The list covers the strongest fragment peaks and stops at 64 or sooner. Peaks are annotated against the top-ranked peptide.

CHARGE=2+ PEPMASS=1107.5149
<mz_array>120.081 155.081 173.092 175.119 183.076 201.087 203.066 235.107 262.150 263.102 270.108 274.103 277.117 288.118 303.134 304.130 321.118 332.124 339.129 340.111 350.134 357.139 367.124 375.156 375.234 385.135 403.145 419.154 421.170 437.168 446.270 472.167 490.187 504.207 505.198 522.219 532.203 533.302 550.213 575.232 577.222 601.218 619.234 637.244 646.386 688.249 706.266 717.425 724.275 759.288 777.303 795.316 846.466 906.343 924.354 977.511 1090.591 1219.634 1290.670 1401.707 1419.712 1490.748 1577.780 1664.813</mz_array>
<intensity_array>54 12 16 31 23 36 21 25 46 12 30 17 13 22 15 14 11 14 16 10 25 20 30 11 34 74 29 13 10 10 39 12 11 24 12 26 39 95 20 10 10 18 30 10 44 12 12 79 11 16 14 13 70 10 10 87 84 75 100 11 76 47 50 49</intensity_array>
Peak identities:
* 175.119 = y1 +R
* 262.150 = y2 +S
* 375.234 = y3 +L
* 446.270 = y4 +A
* 533.302 = y5 +S
* 646.386 = y6 +L
* 717.425 = y7 +A
* 846.466 = y8 +E
* 977.511 = y9 +M
* 1090.591 = y10 +L
* 1219.634 = y11 +Q[+0.9840]
* 1290.670 = y12 +A
* 1419.712 = y13 +E
* 1490.748 = y14 +A
* 1577.780 = y15 +S
* 1664.813 = y16 +S
* 201.087 = b2 +EA
* 288.118 = b3 +S
* 403.145 = b4 +D
* 550.213 = b5 +F
* 637.244 = b6 +S
* 724.275 = b7 +S
* 795.316 = b8 +A
* 924.354 = b9 +E
* 1401.707 = y13-18
* 183.076 = b2-18
* 270.108 = b3-18
* 385.135 = b4-18
* 532.203 = b5-18
* 619.234 = b6-18
* 706.266 = b7-18
* 777.303 = b8-18
* 906.343 = b9-18
* 173.092 = a2
* 522.219 = a5
* 203.066 = int. SD
* 235.107 = int. FS
* 263.102 = int. DF
* 274.103 = int. ASD
* 332.124 = int. MEA
* 350.134 = int. SDF
* 421.170 = int. ASDF
* 437.168 = int. SDFS
* 120.081 = immonium F
Possible sequences:
- EASDFSSAEAQ[+0.9840]LMEALSALSR (confidence 99%)
Mods: deamidation on Q11; Chemical formula: C92H148N24O37S; Theoretical neutral mass: 2213.0158 Da; Intensity explained: 85%; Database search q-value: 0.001; Neutral mass: 2213.015 Da

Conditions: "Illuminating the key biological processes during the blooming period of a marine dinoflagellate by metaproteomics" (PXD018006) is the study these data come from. The sample material stems from Prorocentrum donghaiense. The sample: material: cells (field phytoplankton); setting: coastal sea, dinoflagellate bloom area; extract: tryptic peptides, high-pH reversed-phase fraction. Protease: trypsin. Data were collected with HCD fragmentation on Q Exactive HF.